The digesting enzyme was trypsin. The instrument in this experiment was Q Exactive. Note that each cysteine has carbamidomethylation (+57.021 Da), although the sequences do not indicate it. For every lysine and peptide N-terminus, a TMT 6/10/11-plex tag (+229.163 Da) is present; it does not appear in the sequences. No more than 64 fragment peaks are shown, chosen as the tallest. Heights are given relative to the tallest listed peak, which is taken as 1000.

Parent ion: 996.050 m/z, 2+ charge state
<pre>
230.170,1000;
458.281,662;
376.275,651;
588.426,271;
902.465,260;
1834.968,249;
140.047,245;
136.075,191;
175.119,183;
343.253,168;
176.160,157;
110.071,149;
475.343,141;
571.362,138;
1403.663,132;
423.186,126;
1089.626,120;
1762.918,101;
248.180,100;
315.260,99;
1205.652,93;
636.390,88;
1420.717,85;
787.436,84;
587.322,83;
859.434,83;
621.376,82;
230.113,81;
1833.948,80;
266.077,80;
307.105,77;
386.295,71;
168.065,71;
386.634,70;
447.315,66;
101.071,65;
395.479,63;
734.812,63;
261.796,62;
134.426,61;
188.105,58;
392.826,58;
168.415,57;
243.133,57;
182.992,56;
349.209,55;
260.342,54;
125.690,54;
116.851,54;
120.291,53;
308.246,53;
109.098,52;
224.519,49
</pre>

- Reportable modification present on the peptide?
  Yes. Modification entry: deamidation on N6.

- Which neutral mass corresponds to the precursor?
  1990.085 Da [(m/z − 1.00728) × 2].

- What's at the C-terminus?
  Lysine, symbol K.

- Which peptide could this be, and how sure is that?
  LDISEN(deam)GLESDLVK
Probability correct: 0.99

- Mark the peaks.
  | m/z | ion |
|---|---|
| 376.275 | y1 |
| 475.343 | y2 |
| 588.426 | y3 |
| 1089.626 | y8 |
| 343.253 | b1 |
| 458.281 | b2 |
| 571.362 | b3 |
| 787.436 | b5 |
| 902.465 | b6 |
| 1403.663 | b11 |
| 315.260 | a1 |
| 230.170 | intact tag |

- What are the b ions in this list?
  b1, b2, b3, b5, b6 and b11.

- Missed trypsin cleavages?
  None were missed.